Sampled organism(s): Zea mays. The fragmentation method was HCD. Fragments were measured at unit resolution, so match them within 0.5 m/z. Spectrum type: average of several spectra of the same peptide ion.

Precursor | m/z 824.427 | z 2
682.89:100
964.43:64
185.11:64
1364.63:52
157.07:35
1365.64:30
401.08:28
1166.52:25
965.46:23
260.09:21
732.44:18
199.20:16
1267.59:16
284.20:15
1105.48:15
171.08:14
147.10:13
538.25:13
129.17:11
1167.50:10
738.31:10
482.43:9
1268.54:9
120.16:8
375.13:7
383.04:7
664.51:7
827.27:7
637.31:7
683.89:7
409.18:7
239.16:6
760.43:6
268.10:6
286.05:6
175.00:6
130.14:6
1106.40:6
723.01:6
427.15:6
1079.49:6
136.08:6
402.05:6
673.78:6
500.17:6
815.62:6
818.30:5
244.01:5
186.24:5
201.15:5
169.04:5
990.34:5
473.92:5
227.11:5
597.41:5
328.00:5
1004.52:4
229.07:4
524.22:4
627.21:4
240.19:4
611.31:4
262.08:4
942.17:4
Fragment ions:
| m/z | ion |
|---|---|
| 682.89 | y12++ |
| 964.43 | y8 |
| 185.11 | b2 |
| 1364.63 | y12 |
| 157.07 | a2 |
| 1365.64 | y12 isotope |
| 1166.52 | y10 |
| 965.46 | y8 isotope |
| 260.09 | y2 |
| 732.44 | y13++ |
| 1267.59 | y11 |
| 284.20 | b3 |
| 147.10 | y1 |
| 538.25 | y4 |
| 129.17 | y1-H2O |
| 1167.50 | y10 isotope |
| 738.31 | y6 |
| 482.43 | b5 or y8++ |
| 1268.54 | y11 isotope |
| 375.13 | y3 |
| 637.31 | y5 |
| 1079.49 | y9 |
| 136.08 | Imm-Y |
Likeliest peptide: AIVPTSDPETVYDIK
Confidence: confident
Runners-up: -
Modified residues: none
Molecular formula: C74H118N16O26
Calculated monoisotopic mass: 1646.8403 Da
Explained intensity: 67%
Stretches of unproven order: A1-I2, P8-E9